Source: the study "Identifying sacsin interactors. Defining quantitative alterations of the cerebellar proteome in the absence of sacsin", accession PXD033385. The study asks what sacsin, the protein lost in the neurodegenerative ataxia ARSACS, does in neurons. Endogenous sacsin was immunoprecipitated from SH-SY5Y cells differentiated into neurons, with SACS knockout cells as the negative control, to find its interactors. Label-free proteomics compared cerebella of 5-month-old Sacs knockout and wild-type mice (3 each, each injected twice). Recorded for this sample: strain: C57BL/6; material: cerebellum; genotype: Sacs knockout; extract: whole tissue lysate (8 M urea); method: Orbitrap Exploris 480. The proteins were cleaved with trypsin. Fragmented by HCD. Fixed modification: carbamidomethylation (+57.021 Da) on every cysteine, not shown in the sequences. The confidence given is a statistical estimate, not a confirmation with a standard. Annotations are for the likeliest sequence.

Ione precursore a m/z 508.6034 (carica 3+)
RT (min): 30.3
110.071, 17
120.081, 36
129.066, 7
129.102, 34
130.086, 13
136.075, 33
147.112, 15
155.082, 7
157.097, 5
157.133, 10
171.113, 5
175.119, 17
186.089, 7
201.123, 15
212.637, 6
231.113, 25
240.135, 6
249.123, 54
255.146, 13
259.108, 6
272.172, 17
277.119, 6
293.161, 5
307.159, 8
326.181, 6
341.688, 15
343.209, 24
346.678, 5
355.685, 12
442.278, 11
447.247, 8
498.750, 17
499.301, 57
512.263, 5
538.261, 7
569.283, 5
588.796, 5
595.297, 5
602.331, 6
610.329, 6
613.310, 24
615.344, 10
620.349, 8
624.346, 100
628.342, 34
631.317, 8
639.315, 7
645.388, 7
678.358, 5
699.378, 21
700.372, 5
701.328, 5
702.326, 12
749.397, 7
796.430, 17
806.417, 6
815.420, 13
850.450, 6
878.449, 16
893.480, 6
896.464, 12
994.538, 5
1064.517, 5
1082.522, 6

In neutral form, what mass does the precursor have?
M = (m/z − 1.00728) × 3 = 1522.788 Da.

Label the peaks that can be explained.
[(175.12, "y1+ +R"), (272.17, "y2+ +P"), (343.21, "y3+ +A"), (442.28, "y4+ +V"), (499.30, "y5+ +G"), (628.34, "y6+ +E"), (699.38, "y7+ +A"), (796.43, "y8+ +P"), (893.48, "y9+ +P"), (447.25, "y9++"), (994.54, "y10+ +T"), (624.35, "y12++ +PR"), (277.12, "b2+ +EF"), (631.32, "b5+ +PRT"), (896.46, "b8+ +PPA"), (1082.52, "b10+ +EG"), (255.15, "y2-NH3+"), (326.18, "y3-NH3+"), (610.33, "y6-H2O+"), (615.34, "y12-H2O++"), (259.11, "b2-H2O+"), (512.26, "b4-H2O+"), (613.31, "b5-H2O+"), (307.16, "b5-H2O++"), (355.69, "b6-H2O++"), (878.45, "b8-H2O+"), (1064.52, "b10-H2O+"), (249.12, "a2+"), (129.10, "internal-GV-CO"), (157.10, "internal-GV"), (171.11, "internal-VA"), (620.35, "internal-PRTPPA"), (120.08, "imm F")]

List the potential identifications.
EFPRTPPAEGVAPR
Est. probability: 0.99

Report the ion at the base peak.
The signal at m/z 624.346 is annotated y12++: the last 12 residues (PRTPPAEGVAPR), charge 2+.

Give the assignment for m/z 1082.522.
Assignment for m/z 1082.522: b10+, i.e. the first 10 residues (EFPRTPPAEG), charge 1+.